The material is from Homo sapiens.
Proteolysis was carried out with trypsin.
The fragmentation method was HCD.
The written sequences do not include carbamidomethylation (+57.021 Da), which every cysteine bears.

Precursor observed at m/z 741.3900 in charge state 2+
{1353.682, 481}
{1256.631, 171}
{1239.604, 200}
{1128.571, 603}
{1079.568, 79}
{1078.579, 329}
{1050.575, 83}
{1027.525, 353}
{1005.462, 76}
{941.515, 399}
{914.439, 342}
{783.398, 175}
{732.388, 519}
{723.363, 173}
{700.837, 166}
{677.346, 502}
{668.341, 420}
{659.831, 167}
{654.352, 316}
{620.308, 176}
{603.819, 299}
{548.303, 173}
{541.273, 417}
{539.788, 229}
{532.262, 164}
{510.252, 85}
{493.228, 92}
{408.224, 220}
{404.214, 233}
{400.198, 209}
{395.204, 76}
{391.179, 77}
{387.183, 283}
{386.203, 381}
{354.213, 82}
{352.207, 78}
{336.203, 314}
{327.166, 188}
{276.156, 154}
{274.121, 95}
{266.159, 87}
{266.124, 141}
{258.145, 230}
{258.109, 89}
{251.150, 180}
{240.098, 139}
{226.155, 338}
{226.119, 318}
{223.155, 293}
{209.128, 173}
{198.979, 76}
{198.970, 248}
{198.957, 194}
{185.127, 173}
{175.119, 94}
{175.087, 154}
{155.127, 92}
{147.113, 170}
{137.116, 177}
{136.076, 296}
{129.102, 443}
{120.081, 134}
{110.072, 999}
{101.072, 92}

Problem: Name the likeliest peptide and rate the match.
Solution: KPQTLMELHQEK, 99%

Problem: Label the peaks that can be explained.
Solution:
101.072  Imm-Q
110.072  Imm-H
129.102  y1-H2O
147.113  y1
209.128  b2-NH3
223.155  internal LH-CO
226.119  internal PQ
226.155  b2
240.098  internal QE-H2O
251.150  internal LH
258.109  internal QE
258.145  y2-H2O
266.124  internal HQ
276.156  y2
327.166  internal PQT
336.203  b3-H2O
354.213  b3
386.203  y3-H2O
404.214  y3
539.788  b9^2
541.273  y4
603.819  b10^2
620.308  y10-NH3^2
654.352  y5
659.831  b11-NH3^2
668.341  b11^2
677.346  y11^2
732.388  precursor-H2O^2
783.398  y6
914.439  y7
941.515  b8
1027.525  y8
1050.575  a9
1078.579  b9
1128.571  y9
1239.604  y10-NH3
1256.631  y10
1353.682  y11

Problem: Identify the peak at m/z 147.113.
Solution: m/z 147.113 is labelled y1, which refers to the last residue (K), charge 1+.

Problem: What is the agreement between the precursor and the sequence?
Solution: The m/z should be 741.3927 in theory, so the error is -3.6 ppm.

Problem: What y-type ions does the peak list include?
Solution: y1, y2, y3, y4, y5, y6, y7, y8, y9, y10 and y11.

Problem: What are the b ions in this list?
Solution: b2, b3, b8, b9, b10 and b11.